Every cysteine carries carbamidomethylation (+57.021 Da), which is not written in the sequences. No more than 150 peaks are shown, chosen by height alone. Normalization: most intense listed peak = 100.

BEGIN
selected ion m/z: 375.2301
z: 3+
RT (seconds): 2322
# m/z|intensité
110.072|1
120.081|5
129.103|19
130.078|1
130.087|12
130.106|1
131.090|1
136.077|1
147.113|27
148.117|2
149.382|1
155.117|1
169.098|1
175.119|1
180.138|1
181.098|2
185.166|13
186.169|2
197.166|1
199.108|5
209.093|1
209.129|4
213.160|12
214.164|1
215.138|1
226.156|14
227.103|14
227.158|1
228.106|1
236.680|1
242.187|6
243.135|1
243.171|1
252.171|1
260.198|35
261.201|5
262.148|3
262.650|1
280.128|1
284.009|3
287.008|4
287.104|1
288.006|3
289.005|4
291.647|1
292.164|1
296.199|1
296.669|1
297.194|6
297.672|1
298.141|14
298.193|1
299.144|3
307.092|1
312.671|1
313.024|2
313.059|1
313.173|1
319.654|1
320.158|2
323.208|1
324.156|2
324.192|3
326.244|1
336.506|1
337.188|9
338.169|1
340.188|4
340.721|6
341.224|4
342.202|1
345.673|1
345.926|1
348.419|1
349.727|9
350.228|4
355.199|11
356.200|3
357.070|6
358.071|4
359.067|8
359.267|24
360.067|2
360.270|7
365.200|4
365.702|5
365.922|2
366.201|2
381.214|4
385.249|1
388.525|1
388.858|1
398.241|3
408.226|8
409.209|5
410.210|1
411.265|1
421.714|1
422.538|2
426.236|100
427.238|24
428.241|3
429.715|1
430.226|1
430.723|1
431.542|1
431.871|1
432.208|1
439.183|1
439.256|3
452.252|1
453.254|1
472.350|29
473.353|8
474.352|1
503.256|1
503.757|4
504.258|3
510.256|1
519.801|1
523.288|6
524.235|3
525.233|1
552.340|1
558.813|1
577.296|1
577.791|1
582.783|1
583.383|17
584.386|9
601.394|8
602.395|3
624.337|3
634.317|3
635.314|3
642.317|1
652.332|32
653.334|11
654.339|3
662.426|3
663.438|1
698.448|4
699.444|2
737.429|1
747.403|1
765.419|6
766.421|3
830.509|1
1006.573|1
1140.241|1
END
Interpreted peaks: [(147.113, "y_1 +K"), (260.198, "y_2 +L"), (359.267, "y_3 +V"), (180.138, "y_3(2+)"), (472.350, "y_4 +L"), (236.680, "y_4(2+)"), (601.394, "y_5 +E"), (698.448, "y_6 +P"), (349.727, "y_6(2+)"), (385.249, "y_7(2+) +A"), (226.156, "b_2 +KP"), (355.199, "b_3 +E"), (426.236, "b_4 +A"), (523.288, "b_5 +P"), (262.148, "b_5(2+)"), (652.332, "b_6 +E"), (765.419, "b_7 +L"), (129.103, "y_1-H2O"), (130.087, "y_1-NH3"), (242.187, "y_2-H2O"), (243.171, "y_2-NH3"), (583.383, "y_5-H2O"), (340.721, "y_6-H2O(2+)"), (209.129, "b_2-NH3"), (337.188, "b_3-H2O"), (338.169, "b_3-NH3"), (169.098, "b_3-H2O(2+)"), (408.226, "b_4-H2O"), (409.209, "b_4-NH3"), (634.317, "b_6-H2O"), (747.403, "b_7-H2O"), (398.241, "a_4"), (624.337, "a_6"), (185.166, "int(LV-CO)"), (199.108, "int(PE-CO)"), (209.093, "int(PE-H2O)"), (213.160, "int(LV)"), (215.138, "int(EL-CO)"), (227.103, "int(PE)"), (243.135, "int(EL)"), (280.128, "int(PEA-H2O)"), (298.141, "int(PEA)"), (324.192, "int(ELV-H2O)"), (326.244, "int(LVL)"), (340.188, "int(PEL)"), (342.202, "int(ELV)"), (439.256, "int(PELV)"), (524.235, "int(PEAPE)"), (552.340, "int(PELVL)"), (130.106, "y_1-H2O iso1"), (131.090, "y_1-NH3 iso1"), (148.117, "y_1 iso1"), (186.169, "int(LV-CO) iso1"), (214.164, "int(LV) iso1"), (227.158, "b_2 iso1"), (228.106, "int(PE) iso1"), (261.201, "y_2 iso1"), (262.650, "b_5(2+) iso1"), (299.144, "int(PEA) iso1"), (341.224, "y_6-H2O(2+) iso1"), (350.228, "y_6(2+) iso1"), (356.200, "b_3 iso1"), (360.270, "y_3 iso1"), (410.210, "b_4-NH3 iso1"), (427.238, "b_4 iso1"), (428.241, "b_4 iso2"), (473.353, "y_4 iso1"), (474.352, "y_4 iso2"), (525.233, "int(PEAPE) iso1"), (584.386, "y_5-H2O iso1"), (602.395, "y_5 iso1"), (653.334, "b_6 iso1"), (654.339, "b_6 iso2"), (766.421, "b_7 iso1")]
Call: KPEAPELVLK (0.99)
Mods: none
Chemical formula: C52H90N12O15
Protein: Bifunctional 3'-phosphoadenosine 5'-phosphosulfate synthase 1 (PAPSS1, O43252)
Residues: 194-203
Measured neutral mass: 1122.668 Da

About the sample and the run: The biological material was derived from Homo sapiens. Precursor fragmentation: HCD.